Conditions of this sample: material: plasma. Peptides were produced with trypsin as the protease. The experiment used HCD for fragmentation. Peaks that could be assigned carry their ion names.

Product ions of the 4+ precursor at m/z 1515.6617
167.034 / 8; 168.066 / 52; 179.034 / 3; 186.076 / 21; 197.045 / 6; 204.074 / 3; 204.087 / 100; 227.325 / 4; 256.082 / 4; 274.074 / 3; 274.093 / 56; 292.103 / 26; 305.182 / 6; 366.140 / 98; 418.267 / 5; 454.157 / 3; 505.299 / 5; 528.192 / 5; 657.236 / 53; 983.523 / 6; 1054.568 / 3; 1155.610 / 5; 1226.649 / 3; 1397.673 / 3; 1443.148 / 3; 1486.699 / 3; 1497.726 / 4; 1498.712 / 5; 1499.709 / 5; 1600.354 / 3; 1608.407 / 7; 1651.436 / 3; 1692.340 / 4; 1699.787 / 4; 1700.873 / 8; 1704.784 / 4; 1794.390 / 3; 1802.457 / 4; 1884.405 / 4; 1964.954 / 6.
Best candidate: unidentified
Neutral mass: 6058.618 Da